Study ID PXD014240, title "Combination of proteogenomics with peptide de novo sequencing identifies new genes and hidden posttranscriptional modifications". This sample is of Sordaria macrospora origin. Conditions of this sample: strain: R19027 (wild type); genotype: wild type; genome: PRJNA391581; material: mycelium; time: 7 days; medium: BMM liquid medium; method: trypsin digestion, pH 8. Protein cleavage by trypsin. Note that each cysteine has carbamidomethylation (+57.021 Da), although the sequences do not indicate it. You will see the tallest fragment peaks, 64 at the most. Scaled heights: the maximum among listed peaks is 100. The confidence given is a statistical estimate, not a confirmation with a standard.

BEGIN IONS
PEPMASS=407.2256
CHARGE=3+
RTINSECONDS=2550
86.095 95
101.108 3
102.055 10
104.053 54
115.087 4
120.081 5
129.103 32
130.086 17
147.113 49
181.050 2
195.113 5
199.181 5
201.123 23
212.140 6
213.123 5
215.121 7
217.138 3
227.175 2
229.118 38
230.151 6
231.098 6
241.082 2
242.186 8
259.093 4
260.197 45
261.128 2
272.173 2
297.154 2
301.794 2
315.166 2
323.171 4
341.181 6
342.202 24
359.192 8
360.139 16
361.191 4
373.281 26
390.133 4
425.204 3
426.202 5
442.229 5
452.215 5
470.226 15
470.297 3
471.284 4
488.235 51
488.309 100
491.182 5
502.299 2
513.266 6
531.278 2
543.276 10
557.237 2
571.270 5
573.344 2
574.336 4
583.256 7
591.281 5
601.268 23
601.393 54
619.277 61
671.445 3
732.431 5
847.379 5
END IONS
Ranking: {"KTEEMIDLLK": 0.99}
Molecular formula: C53H94N12O18S
Precursor error: +1.6 ppm
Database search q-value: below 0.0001
Protein match: Uncharacterized protein (SMACR_06020, A0A8S8ZFK3)
Protein positions: 175-184
Observed mass: 1218.655 Da
Stretches of unproven order: K1-T2
Assignments: y1 (147.113) | y2 (260.197) | y3 (373.281) | y4 (488.309) | y5 (601.393) | y6 (732.431) | b2 (230.151) | b3 (359.192) | b4 (488.235) | b5 (619.277) | b7 (847.379) | y1-H2O (129.103) | y1-NH3 (130.086) | y2-H2O (242.186) | y4-H2O (470.297) | y4-NH3 (471.284) | b2-H2O (212.140) | b2-NH3 (213.123) | b3-H2O (341.181) | b4-H2O (470.226) | b5-H2O (601.268) | a1 (101.108) | a5 (591.281) | internal LL-CO (199.181) | internal ID-CO (201.123) | internal LL (227.175) | internal ID (229.118) | internal TE (231.098) | internal EE-H2O (241.082) | internal EE (259.093) | internal IDL (342.202) | internal TEE (360.139) | internal EEM (390.133) | internal TEEM (491.182) | imm L/I (86.095) | imm E (102.055) | imm M (104.053)